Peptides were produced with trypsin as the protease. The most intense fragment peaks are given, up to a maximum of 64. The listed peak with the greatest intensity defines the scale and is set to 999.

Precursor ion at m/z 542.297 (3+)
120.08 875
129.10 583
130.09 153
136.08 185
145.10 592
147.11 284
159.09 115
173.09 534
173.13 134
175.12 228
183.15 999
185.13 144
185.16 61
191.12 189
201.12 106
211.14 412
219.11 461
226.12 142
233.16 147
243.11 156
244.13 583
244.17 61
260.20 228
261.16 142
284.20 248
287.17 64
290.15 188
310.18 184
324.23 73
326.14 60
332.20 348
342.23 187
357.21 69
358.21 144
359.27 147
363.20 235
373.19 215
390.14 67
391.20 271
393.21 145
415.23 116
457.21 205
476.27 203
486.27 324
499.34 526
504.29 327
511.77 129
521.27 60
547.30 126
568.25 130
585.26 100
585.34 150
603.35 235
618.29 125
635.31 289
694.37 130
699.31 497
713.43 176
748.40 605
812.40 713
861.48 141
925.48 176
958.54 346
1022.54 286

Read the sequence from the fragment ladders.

With a charge of 3+, the precursor at m/z 542.297 amounts to 1623.869 Da as a neutral molecule.

y series, reading in from the C-terminus, initial value water plus a proton (19.018):
y1 147.11: +128.09 = K
y2 310.18: +163.07 = Y
y3 457.21: +147.03 = M(+15.99)
y4 585.26: +128.05 = Q
y5 699.31: +114.05 = N
y6 812.40: +113.09 = L/I
y7 925.48: +113.08 = L/I
y8 1022.54: +97.06 = P
Taking the last y ion from MH+ leaves 602.34 = a gap (residues unknown)

In the b series, reading runs from the N-terminus and begins at a proton (1.007):
b2 173.09: +172.08 = a gap, perhaps A + T
b3 244.13: +71.04 = A
b4 391.20: +147.07 = F
b5 504.29: +113.09 = L/I
b6 603.35: +99.06 = V

So far the sequence reads (172.08 Da)AFLVPLLNQM[+15.9949]YK, with masses in place of the unread parts. L stands for leucine or isoleucine, which have the same mass.

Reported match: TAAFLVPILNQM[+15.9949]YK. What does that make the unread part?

TA weighs 172.085, for the gap of 172.08.
Calculated mass 1623.869 Da; observed 1623.869 Da.

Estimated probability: 99%
Labelled peaks: 120.08 -> imm F, 129.10 -> y1-H2O, 130.09 -> y1-NH3, 136.08 -> imm Y, 145.10 -> a2, 147.11 -> y1, 173.09 -> b2, 183.15 -> int. PI-CO, 191.12 -> int. AF-CO, 211.14 -> int. PI, 219.11 -> int. AF, 226.12 -> b3-H2O, 233.16 -> int. FL-CO, 243.11 -> int. NQ, 244.13 -> b3, 261.16 -> int. FL, 290.15 -> int. AAF, 310.18 -> y2, 324.23 -> int. PIL, 332.20 -> int. AFL, 363.20 -> a4, 373.19 -> b4-H2O, 390.14 -> int. NQM[+15.9949], 391.20 -> b4, 393.21 -> y3-CH4SO, 457.21 -> y3, 486.27 -> b5-H2O, 504.29 -> b5, 511.77 -> y8^2, 521.27 -> y4-CH4SO, 568.25 -> y4-NH3, 585.26 -> y4, 585.34 -> b6-H2O, 603.35 -> b6, 635.31 -> y5-CH4SO, 699.31 -> y5, 748.40 -> y6-CH4SO, 812.40 -> y6, 861.48 -> y7-CH4SO, 925.48 -> y7, 958.54 -> y8-CH4SO, 1022.54 -> y8